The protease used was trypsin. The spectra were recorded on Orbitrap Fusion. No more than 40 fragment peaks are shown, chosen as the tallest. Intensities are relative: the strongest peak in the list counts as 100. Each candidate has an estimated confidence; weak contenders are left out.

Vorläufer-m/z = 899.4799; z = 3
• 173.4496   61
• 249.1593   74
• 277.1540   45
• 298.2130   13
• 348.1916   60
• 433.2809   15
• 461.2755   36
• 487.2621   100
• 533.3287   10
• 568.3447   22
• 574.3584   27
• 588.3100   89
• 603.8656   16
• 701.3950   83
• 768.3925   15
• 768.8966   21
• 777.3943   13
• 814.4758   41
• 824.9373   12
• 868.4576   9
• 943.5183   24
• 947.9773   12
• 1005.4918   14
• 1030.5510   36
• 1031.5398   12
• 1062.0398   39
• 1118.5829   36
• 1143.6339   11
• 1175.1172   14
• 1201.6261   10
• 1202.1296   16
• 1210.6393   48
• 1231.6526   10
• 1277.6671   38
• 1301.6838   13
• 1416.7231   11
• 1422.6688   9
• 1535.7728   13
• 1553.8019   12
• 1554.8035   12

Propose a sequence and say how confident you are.
  YIALIIDNLNHDASLSELLTPTNR, probability 0.99

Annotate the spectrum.
249.1593 a2; 277.1540 b2; 298.2130 internal IAL; 348.1916 b3; 433.2809 a4; 461.2755 b4; 487.2621 y4; 574.3584 b5; 588.3100 y5; 701.3950 y6; 768.3925 b14-H2O^2+; 768.8966 b14-NH3^2+; 777.3943 b14^2+; 814.4758 y7; 824.9373 b15-H2O^2+; 868.4576 b16-H2O^2+; 943.5183 y8; 947.9773 y17^2+; 1005.4918 y18^2+; 1030.5510 y9; 1062.0398 y19^2+; 1118.5829 y20^2+; 1143.6339 b10; 1175.1172 y21^2+; 1201.6261 y22-H2O^2+; 1202.1296 y22-NH3^2+; 1210.6393 y22^2+; 1301.6838 y12; 1416.7231 y13; 1535.7728 b14-H2O; 1553.8019 b14; 1554.8035 b14 isotope

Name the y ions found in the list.
y4, y5, y6, y7, y8, y9, y12, y13, y17, y18, y19, y20, y21 and y22.

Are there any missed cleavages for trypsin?
No missed sites.

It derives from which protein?
ribose-phosphate diphosphokinase (prs, C0CZ18, [Clostridium] asparagiforme), residues 356 to 379.